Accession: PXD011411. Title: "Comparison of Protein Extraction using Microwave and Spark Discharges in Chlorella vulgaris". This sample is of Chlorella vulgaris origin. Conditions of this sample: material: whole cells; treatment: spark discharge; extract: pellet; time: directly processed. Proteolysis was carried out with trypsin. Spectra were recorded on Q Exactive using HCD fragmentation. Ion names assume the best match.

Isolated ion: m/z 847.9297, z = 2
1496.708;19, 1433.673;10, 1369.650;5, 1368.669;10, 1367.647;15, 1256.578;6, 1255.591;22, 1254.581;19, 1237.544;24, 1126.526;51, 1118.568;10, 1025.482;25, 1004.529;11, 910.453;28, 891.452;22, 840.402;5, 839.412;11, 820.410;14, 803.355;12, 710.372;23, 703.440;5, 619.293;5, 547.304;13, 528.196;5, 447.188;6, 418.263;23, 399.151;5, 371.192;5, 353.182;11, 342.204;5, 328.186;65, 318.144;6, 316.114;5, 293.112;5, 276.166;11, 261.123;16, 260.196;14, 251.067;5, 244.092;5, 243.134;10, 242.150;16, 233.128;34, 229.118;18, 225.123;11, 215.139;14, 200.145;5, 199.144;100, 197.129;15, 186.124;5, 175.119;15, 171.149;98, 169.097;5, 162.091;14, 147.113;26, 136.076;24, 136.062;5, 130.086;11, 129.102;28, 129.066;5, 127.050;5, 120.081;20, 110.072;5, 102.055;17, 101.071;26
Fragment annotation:
y(1)	147.113
y(2)	260.196
y(4)	418.263
y(5)	547.304
y(6)	710.372
y(7)	839.412
y(8)	910.453
y(9)	1025.482
y(10)	1126.526
y(11)	1254.581
y(13)	1496.708
b(2)	199.144
b(3)	328.186
y(1)-H2O	129.102
y(1)-NH3	130.086
y(11)-NH3	1237.544
a(2)	171.149
EL-CO internal	215.139
EL-H2O internal	225.123
VE internal	229.118
LQ internal	242.150
EL internal	243.134
EY internal	293.112
DAE internal	316.114
VEL internal	342.204
ELQ-H2O internal	353.182
ELQ internal	371.192
immonium Q	101.071
immonium E	102.055
immonium Y	136.076
b(2) M+1	200.145
y(11) M+1	1255.591
Peptide matches: {"VVELQTDAEYESALK": "99%"}
Chemical formula: C74H119N17O28 | Calculated mass: 1693.8410 Da | Explained intensity: 71% | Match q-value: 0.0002 | Organism: Chlorella vulgaris